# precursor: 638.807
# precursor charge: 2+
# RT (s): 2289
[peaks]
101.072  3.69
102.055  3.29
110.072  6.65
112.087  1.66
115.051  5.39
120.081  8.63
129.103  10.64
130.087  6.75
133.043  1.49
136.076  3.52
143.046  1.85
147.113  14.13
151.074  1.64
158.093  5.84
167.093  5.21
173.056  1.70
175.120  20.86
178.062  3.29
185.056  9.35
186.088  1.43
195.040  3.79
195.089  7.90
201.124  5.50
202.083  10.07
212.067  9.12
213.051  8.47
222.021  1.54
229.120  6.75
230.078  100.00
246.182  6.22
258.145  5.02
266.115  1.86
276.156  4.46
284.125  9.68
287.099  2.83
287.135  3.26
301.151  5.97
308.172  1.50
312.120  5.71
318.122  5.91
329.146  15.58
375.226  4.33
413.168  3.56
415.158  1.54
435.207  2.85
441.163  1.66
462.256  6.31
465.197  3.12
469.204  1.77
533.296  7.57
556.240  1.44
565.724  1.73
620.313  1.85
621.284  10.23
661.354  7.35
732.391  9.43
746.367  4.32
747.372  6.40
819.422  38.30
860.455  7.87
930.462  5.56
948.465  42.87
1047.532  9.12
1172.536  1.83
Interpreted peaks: y1 (147.113); y2 (246.182); y3 (375.226); y4 (462.256); y5 (533.296); y6 (661.354); y7 (732.391); y8 (819.422); y9 (948.465); y10 (1047.532); b2 (230.078); b3 (329.146); y1-H2O (129.103); y1-NH3 (130.087); y9-H2O (930.462); b2-H2O (212.067); b2-NH3 (213.051); b3-NH3 (312.120); b4-NH3 (441.163); a2 (202.083); a3 (301.151); internal VE-CO (201.124); internal VE (229.120); internal SAQ (287.135); immonium Q (101.072); immonium E (102.055)
Sequences that fit: {"DNVESAQASEVK": "almost certain"}
Elemental formula: C51H85N15O23
Calculated monoisotopic mass: 1275.5943 Da
Intensity explained: 67%
Bond coverage: 10 of 11
From protein: Cadherin-17 (CDH17, Q12864)
Species: Homo sapiens
Observed mass: 1275.599 Da

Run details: The sample was prepared from Homo sapiens. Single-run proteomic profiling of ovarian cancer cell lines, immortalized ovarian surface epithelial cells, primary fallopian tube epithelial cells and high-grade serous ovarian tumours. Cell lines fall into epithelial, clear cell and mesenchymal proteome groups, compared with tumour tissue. The sample: material: cell line; strain: IGROV1. Proteins were subjected to digestion with trypsin. Fragmented by HCD.